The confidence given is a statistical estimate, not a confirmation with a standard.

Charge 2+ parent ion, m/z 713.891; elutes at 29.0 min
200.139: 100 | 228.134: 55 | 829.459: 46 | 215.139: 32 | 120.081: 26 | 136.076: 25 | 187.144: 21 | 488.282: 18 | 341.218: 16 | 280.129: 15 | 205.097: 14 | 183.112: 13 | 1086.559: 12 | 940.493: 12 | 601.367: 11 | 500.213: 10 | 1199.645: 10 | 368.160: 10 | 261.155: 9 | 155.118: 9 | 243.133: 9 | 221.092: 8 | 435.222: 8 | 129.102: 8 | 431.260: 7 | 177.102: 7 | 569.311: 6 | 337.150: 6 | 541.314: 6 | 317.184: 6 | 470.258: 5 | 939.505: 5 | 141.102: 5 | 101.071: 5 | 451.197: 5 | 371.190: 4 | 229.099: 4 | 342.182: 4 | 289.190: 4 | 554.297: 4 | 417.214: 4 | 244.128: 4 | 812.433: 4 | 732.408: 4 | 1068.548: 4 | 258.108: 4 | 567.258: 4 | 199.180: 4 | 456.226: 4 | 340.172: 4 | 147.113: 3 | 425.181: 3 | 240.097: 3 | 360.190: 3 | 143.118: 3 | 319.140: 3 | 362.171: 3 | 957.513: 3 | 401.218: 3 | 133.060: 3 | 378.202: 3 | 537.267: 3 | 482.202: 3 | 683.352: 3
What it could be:
* NIIEQPMLGGLNK - very strong
PTMs: none
Chemical formula: C62H107N17O19S
Calculated monoisotopic mass: 1425.7650 Da
Explained intensity: 62%
Bonds covered: 10 of 12
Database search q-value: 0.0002
Species: Plasmodium falciparum
Order not shown by the fragments: N1-I2, G10-L11
Peak assignments: 200.139 [a2]; 228.134 [b2]; 829.459 [y8]; 215.139 [int(IE-CO)]; 488.282 [y5]; 341.218 [b3]; 1086.559 [y10]; 940.493 [y9-NH3]; 601.367 [y6]; 1199.645 [y11]; 261.155 [y2]; 243.133 [int(IE)]; 129.102 [y1-H2O]; 431.260 [y4]; 569.311 [int(PMLGGL)]; 470.258 [b4]; 101.071 [imm Q]; 371.190 [int(IEQ)]; 229.099 [int(PM)]; 342.182 [int(PML)]; 244.128 [y2-NH3]; 812.433 [y8-NH3]; 732.408 [y7]; 1068.548 [y10-H2O]; 258.108 [int(EQ)]; 456.226 [int(PMLGG)]; 147.113 [y1]; 240.097 [int(EQ-H2O)]; 957.513 [y9]

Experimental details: Species: Plasmodium falciparum 3D7. Interaction partners of the Plasmodium falciparum RING-box protein Rbx1 were identified by Myc-Trap immunoprecipitation from parasites episomally expressing myc-tagged PfRbx1. Wild type D10 parasites processed the same way served as the control, with three experiments each. Sample details: treatment: Myc-Trap immunoprecipitation; extract: anti-Myc immunoprecipitate eluate. Digestion enzyme: trypsin. Which instrument and fragmentation? Q Exactive HF and HCD.